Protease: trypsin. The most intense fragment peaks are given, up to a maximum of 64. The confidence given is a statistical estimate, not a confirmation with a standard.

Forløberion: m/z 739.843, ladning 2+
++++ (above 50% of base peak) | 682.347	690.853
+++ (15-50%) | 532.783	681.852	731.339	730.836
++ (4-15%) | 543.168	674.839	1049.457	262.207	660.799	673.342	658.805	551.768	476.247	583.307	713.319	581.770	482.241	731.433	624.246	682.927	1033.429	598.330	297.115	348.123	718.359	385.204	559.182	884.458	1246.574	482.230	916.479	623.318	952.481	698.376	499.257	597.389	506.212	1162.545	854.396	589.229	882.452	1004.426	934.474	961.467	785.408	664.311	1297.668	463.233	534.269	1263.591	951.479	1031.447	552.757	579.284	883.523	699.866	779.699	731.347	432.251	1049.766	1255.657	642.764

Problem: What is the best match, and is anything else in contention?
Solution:
- QSTIS(+79.97)PSTSYSLK: very high, 99%

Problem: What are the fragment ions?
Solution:
- parent-H3PO4²⁺, 690.85
- y10-H3PO4²⁺, 532.78
- parent-NH3²⁺, 731.34
- parent-H2O²⁺, 730.84
- y9, 1049.46
- y9-H3PO4²⁺, 476.25
- y11-H3PO4²⁺, 583.31
- y10²⁺, 581.77
- y11-NH3, 1246.57
- y6, 698.38
- b5-H3PO4, 499.26
- y10, 1162.55
- y8, 882.45
- y7, 785.41
- y11, 1263.59
- y9-H3PO4, 951.48
- y9-H2O, 1031.45